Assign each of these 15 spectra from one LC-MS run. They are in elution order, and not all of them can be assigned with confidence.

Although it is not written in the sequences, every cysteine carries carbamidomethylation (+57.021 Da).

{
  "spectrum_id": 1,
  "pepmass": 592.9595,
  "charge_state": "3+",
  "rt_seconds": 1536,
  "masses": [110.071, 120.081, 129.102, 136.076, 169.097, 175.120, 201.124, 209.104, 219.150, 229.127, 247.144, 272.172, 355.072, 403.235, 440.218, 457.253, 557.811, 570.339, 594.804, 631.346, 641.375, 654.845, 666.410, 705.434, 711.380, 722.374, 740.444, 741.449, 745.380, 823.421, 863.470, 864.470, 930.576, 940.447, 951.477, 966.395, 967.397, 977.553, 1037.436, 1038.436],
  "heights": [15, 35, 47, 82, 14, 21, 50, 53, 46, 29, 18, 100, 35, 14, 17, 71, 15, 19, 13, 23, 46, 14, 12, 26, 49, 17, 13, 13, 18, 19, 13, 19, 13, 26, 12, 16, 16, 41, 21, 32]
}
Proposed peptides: {"GRGGSTGYDN(+0.98)AVALPAGGR": "40%", "other": "60%"}
Peak assignments: imm(Y) 136.08, y1 175.12, y5 457.25, y6 570.34, y7 641.38, y8 740.44, b10 966.40, b10 M+1 967.40, b11 1037.44

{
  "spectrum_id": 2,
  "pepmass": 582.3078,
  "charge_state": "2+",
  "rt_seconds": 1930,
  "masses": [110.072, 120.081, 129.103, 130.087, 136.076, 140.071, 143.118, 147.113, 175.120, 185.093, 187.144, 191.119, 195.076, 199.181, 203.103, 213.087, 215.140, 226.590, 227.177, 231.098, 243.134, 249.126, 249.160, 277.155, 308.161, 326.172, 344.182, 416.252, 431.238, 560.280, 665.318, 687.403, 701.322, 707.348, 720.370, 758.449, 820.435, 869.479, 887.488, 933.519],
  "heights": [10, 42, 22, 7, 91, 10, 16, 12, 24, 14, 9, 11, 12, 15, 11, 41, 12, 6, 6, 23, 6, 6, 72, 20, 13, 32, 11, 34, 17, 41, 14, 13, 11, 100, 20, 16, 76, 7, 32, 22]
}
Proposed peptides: {"ETILFEQQR": "99%"}
Molecular formula: C51H82N14O17; Share of listed intensity explained: 50%; Source protein: ATP synthase subunit b, chloroplastic (atpF, P56759); Termini: one end was not made by the enzyme; Order taken from the database: E1-T2
Peak assignments: imm(F) 120.08, y1 175.12, internal-TI-CO 187.14, internal-IL-CO 199.18, a2 203.10, b2-H2O 213.09, internal-TI 215.14, internal-IL 227.18, b2 231.10, b3-H2O 326.17, b3 344.18, y3 431.24, y4 560.28, y5 707.35, y6 820.44, y7 933.52

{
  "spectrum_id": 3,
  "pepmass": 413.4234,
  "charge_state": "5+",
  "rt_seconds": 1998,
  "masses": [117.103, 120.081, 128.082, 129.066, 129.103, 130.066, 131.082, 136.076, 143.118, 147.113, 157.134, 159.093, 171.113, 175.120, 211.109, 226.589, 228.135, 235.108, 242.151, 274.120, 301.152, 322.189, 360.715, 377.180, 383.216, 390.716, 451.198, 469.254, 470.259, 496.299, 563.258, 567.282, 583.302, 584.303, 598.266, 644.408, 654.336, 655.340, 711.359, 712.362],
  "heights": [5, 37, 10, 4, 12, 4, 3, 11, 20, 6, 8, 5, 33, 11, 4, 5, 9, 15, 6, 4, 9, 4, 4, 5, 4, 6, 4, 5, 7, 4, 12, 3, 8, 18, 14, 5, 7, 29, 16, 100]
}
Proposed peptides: {"KPENFAKYQAFELIHAR as its M+1 isotope": "20%", "KPEN(+0.98)FAKYQAFELIHAR": "10%", "other": "70%"}
Deamidation and a 13C precursor both add about 1 Da.
Peak assignments (top candidate): imm(F) 120.08, imm(Y) 136.08, y1 175.12, y6-H2O(2+) 360.72, y3 383.22, y8-NH3(2+) 470.26, y4 496.30, b11-NH3(2+) 654.34

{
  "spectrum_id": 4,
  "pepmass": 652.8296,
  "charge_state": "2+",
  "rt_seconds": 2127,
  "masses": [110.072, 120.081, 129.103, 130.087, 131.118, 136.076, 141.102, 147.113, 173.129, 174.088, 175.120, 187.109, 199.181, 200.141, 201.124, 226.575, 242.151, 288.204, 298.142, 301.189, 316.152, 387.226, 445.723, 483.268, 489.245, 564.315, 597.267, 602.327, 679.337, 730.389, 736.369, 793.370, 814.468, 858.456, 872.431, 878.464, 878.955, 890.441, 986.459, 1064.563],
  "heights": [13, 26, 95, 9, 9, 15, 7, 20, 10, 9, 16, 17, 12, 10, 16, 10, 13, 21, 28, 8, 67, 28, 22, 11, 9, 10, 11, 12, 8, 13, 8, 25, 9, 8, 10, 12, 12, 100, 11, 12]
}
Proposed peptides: {"ISDVPGGN(+0.98)GNVFK": "98%"}
Molecular formula: C57H89N15O20; Share of listed intensity explained: 55%; Order taken from the database: I1-S2, P5-G6, G9-F12
Peak assignments: imm(F) 120.08, y1-H2O 129.10, y1-NH3 130.09, y1 147.11, a2 173.13, b2 201.12, b3-H2O 298.14, b3 316.15, y9(2+) 445.72, y5 564.32, y6 679.34, y7 736.37, y9 890.44

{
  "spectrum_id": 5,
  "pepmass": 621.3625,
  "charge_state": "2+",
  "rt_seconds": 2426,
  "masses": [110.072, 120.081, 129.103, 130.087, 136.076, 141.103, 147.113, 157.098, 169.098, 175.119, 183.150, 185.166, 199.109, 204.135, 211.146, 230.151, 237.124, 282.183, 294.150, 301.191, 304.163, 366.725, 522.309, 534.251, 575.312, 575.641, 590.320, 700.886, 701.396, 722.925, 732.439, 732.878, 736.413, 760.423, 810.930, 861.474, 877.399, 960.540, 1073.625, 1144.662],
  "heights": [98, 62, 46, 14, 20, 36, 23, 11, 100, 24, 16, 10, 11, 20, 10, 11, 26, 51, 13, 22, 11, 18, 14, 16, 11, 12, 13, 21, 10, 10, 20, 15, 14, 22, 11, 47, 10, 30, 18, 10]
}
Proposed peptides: {"PAIVTGIGTIDGK": "99%"}
Molecular formula: C55H96N14O18; Share of listed intensity explained: 45%; Termini: one end was not made by the enzyme; Order taken from the database: G6-I7, G8-D11
Peak assignments: y1-H2O 129.10, y1-NH3 130.09, a2 141.10, y1 147.11, b2 169.10, y2 204.14, b3 282.18, y6 590.32, y8 760.42, y9 861.47, y10 960.54, y11 1073.63, y12 1144.66

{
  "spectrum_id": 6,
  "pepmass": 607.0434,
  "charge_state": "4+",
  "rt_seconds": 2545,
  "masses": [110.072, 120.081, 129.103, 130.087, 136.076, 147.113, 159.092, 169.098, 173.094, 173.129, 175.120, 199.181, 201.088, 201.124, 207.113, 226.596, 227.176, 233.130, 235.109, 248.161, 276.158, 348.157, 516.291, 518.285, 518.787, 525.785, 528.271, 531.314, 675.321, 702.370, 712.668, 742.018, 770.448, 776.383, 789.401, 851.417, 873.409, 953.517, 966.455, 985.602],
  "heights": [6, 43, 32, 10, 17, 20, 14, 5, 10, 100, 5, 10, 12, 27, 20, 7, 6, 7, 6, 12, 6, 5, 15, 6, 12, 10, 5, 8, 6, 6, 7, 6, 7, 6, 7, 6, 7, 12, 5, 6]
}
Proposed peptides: {"SLAEFMGHGFTAEEEEKGVVEK as its M+1 isotope": "90%"}
Molecular formula: C106H162N26O37S; Share of listed intensity explained: 59%; Order taken from the database: S1-L2, A3-E4, F5-H8, G9-K17, G18-V20
Peak assignments: imm(H) 110.07, imm(F) 120.08, y1-H2O 129.10, y1-NH3 130.09, y1 147.11, internal-TA 173.09, a2 173.13, internal-AE 201.09, b2 201.12, y2 276.16, internal-AEF 348.16, y5 531.31, y18(3+) 675.32, y20(3+) 742.02, y7-H2O 770.45, y14(2+) 776.38

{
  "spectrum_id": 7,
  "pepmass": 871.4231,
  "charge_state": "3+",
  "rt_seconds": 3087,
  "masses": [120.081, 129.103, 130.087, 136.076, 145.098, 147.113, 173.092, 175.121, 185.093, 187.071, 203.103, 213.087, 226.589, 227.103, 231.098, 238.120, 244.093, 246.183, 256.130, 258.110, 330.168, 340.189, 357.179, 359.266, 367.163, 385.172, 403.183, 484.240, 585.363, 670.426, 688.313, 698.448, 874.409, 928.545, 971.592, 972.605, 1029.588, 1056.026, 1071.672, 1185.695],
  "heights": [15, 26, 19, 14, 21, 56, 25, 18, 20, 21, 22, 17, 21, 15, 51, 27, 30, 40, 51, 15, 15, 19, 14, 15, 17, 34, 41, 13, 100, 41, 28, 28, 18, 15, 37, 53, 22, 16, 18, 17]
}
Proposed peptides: {"ATTEVGEAPATTTEAETTELPEIVK and an aluminium ion in place of three protons (+23.958 Da), position not fixed by the fragments": "40%", "other": "60%"}
Peak assignments: y1-H2O 129.10, y1-NH3 130.09, a2 145.10, y1 147.11, b2 173.09, internal-TT-H2O 185.09, internal-GE 187.07, internal-TT 203.10, internal-TE-H2O 213.09, internal-PE 227.10, internal-TE 231.10, y2 246.18, b3-H2O 256.13, internal-GEA 258.11, internal-TEV 330.17, internal-ELP 340.19, internal-VGEA 357.18, y3 359.27, b4-H2O 385.17, b4 403.18, b5-H2O 484.24, y5 585.36, b7 688.31, y6 698.45, y8 928.55, y9 1029.59

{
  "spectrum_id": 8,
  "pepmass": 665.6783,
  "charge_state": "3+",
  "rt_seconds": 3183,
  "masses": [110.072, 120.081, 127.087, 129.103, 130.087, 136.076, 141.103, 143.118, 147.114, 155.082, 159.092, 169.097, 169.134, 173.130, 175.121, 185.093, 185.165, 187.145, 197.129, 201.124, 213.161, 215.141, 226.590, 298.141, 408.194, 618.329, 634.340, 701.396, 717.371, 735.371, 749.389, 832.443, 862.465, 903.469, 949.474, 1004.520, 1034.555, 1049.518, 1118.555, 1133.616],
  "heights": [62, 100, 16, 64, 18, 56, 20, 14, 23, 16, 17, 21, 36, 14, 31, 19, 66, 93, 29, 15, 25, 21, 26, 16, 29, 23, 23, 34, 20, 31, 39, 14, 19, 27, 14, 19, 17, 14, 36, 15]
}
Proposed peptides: {"GYKGDLTPAQ(+0.98)TLDLLCTK": "55%", "GYKGDLTPAQTLDLLCTK as its M+1 isotope": "30%"}
Deamidation and a 13C precursor both add about 1 Da.
Peak assignments (top candidate): y1-H2O 129.10, y1-NH3 130.09, imm(Y) 136.08, y1 147.11, internal-PAQ(+0.98) 298.14, y3 408.19, b7 735.37, y6 749.39, b9 903.47

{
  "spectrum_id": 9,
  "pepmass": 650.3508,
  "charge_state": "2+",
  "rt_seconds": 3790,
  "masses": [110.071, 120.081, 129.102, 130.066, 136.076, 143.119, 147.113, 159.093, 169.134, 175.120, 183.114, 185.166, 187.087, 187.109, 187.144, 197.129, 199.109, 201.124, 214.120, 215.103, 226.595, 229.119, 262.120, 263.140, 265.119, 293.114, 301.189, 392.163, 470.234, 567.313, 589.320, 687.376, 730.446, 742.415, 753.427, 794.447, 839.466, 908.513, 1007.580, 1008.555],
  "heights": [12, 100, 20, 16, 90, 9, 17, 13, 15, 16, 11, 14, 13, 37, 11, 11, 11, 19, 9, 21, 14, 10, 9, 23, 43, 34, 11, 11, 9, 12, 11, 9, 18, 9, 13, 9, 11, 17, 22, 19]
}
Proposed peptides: {"YEVDLITAFTK": "70%", "other": "30%"}
Peak assignments: imm(F) 120.08, y1-H2O 129.10, imm(Y) 136.08, y1 147.11, internal-VD-CO 187.11, internal-EV-CO 201.12, internal-VD 215.10, internal-EV 229.12, a2 265.12, b2 293.11, y5 567.31, y8 908.51, y9 1007.58

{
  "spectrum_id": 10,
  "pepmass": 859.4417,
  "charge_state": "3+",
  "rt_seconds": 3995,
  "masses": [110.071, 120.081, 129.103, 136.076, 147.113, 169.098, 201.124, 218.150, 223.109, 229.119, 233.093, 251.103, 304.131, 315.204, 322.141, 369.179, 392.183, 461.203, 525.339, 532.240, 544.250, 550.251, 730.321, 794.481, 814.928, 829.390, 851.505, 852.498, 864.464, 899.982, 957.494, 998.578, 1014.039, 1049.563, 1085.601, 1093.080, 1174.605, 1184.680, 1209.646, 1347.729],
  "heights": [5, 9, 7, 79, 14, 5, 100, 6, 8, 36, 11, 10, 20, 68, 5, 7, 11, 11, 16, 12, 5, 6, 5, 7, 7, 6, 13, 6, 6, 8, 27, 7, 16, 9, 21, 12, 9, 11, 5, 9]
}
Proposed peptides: {"DIYSALN(+0.98)AVSGHYVSFGPTAPIPAK": "99%"}
Molecular formula: C119H178N28O36; Share of listed intensity explained: 95%; Order taken from the database: D1-I2, S10-H12, P18-A20, P21-I22
Peak assignments: imm(H) 110.07, imm(F) 120.08, y1-H2O 129.10, imm(Y) 136.08, y1 147.11, internal-AP 169.10, a2 201.12, y2 218.15, internal-YS-CO 223.11, b2 229.12, internal-YS-H2O 233.09, internal-YS 251.10, internal-YSA-H2O 304.13, y3 315.20, internal-YSA 322.14, b3 392.18, b4-H2O 461.20, y5 525.34, b5-H2O 532.24, b5 550.25, y8 794.48, y16(2+) 814.93, y9 851.51, y17(2+) 864.46, y18(2+) 899.98, y19(2+) 957.49, y10 998.58, y20(2+) 1014.04, y21(2+) 1049.56, y11 1085.60, y22(2+) 1093.08, y23(2+) 1174.61, y12 1184.68, y13 1347.73

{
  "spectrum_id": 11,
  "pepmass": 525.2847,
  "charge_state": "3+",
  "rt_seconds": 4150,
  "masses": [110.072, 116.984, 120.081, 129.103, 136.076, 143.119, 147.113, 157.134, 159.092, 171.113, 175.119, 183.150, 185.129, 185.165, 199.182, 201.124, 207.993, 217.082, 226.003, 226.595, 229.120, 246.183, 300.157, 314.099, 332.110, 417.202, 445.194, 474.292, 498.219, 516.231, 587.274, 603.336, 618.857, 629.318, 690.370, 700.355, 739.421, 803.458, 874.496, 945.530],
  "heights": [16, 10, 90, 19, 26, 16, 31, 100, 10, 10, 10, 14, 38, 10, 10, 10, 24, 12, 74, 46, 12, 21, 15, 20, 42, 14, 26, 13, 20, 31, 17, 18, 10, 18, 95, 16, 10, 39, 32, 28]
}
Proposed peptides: {"ALDSQ(+0.98)IAALSEDIVK": "98%"}
Molecular formula: C68H116N16O26; Share of listed intensity explained: 61%; Order taken from the database: A1-L2, S4-Q5, D12-I13
Peak assignments: y1-H2O 129.10, y1 147.11, a2 157.13, b2 185.13, internal-LS 201.12, internal-SQ(+0.98) 217.08, internal-LD 229.12, y2 246.18, b3 300.16, internal-DSQ(+0.98)-H2O 314.10, internal-DSQ(+0.98) 332.11, internal-LDSQ(+0.98) 445.19, y4 474.29, b5-H2O 498.22, b5 516.23, y5 603.34, b6 629.32, y6 690.37, b7 700.36, y7 803.46, y8 874.50, y9 945.53

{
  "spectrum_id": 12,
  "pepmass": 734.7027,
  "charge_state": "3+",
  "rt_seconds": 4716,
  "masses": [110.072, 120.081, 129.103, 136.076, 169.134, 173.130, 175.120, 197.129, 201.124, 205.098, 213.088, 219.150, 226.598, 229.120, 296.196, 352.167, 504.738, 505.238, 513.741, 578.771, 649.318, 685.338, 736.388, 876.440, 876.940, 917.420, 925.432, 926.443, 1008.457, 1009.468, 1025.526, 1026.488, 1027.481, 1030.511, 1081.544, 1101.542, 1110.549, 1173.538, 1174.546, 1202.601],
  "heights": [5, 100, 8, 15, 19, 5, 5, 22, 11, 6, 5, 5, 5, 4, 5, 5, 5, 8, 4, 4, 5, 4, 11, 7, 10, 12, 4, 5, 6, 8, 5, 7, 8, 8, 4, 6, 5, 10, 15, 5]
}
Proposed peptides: {"FGFVPDLTHYLYTNN(+0.98)MLR": "20%", "FGFVPDLTHYLYTN(+0.98)NMLR": "20%", "FGFVPDLTHYLYTNNMLR as its M+1 isotope": "5%", "other": "55%"}
Peak assignments (top candidate): imm(H) 110.07, imm(F) 120.08, imm(Y) 136.08, y1 175.12, b2 205.10, b3 352.17, precursor(2+) 1101.54

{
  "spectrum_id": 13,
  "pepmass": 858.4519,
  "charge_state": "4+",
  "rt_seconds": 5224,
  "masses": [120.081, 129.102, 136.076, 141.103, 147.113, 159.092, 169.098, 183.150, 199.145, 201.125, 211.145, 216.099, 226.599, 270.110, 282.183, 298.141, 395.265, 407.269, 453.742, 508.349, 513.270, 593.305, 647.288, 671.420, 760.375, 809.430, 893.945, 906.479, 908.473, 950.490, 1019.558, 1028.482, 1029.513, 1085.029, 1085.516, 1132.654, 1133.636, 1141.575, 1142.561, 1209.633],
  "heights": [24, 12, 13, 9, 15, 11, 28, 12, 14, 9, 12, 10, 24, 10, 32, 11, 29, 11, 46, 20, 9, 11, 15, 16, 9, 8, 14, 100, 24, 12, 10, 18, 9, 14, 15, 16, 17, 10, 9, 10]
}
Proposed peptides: {"PAILLYTADAGENWDRIPLSSQLPGDMVFIK": "90%"}
Molecular formula: C157H244N38O46S; Share of listed intensity explained: 70%; Order taken from the database: P1-A2, T7-R16, P18-Q22, G25-V28, F29-I30
Peak assignments: imm(F) 120.08, y1-H2O 129.10, imm(Y) 136.08, a2 141.10, y1 147.11, imm(W) 159.09, b2 169.10, internal-IP-CO 183.15, internal-LS 201.13, internal-IP 211.15, internal-SQ 216.10, internal-PGD 270.11, b3 282.18, b4 395.27, y3 407.27, y8(2+) 453.74, b5 508.35, internal-PLSSQ 513.27, internal-PGDMVF 647.29, b6 671.42, y7 809.43, b16(2+) 893.95, y8 906.48, b17(2+) 950.49, y9 1019.56

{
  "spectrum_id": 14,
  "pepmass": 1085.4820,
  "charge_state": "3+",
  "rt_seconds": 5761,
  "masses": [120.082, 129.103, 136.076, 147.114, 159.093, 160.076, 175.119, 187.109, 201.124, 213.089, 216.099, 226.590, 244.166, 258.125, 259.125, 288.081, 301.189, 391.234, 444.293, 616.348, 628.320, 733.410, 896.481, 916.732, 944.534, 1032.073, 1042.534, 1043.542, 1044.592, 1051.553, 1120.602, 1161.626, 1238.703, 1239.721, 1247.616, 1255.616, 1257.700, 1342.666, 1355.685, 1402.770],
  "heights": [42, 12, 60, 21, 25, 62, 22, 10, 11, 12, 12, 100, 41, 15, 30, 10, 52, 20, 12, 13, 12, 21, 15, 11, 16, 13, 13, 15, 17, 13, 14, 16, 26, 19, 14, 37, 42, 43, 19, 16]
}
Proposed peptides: {"MTYYEDLAEM(+15.99)YVGDDVSPDFYGWVFPK as its M+1 isotope": "80%", "M(+15.99)TYYEDLAEMYVGDDVSPDFYGWVFPK as its M+1 isotope": "10%"}
These differ only in where the modification sits.
Source protein: Geranylgeranyl diphosphate reductase, chloroplastic (CHLP, Q9CA67)
Peak assignments (top candidate): imm(F) 120.08, y1-H2O 129.10, imm(Y) 136.08, y1 147.11, imm(W) 159.09, y2 244.17, y3 391.23, y10(2+) 628.32, y6 733.41, y7 896.48, y8 1043.54, y10 1255.62, y11 1342.67

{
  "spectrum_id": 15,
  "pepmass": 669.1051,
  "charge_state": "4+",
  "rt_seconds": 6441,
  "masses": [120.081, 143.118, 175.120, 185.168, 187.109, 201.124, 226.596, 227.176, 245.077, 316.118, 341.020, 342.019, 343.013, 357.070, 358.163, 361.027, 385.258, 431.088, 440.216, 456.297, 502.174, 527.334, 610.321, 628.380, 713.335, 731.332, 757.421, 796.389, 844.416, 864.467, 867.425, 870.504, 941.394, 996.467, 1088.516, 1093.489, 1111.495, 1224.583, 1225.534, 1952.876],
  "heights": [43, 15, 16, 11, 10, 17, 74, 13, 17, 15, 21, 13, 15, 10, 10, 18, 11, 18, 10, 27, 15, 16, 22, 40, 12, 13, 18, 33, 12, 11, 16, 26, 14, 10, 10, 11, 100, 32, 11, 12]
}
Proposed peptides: {"DQTCLIIEDLVTSGASVLETAAPLR as its M+1 isotope": "90%"}
Molecular formula: C114H194N30O41S; Share of listed intensity explained: 24%; Order taken from the database: D1-I6, E8-V17, P23-L24
Peak assignments: y1 175.12, internal-IED 358.16, y3 385.26, y4 456.30, y5 527.33, y6 628.38, b6-H2O 713.34, b6 731.33, y7 757.42, b7 844.42, y8 870.50

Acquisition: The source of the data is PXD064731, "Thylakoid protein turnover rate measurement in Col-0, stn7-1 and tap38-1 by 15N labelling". Derived from Arabidopsis thaliana. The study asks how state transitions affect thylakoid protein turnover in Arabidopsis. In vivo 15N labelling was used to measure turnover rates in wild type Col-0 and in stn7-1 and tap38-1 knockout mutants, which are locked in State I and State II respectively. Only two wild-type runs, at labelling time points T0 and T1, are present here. Conditions of this sample: strain: Col-0; genotype: wild type; treatment: 15N metabolic labelling. Peptides were generated by digestion with trypsin. Instrument: Orbitrap Exploris 240 (fragmentation by HCD).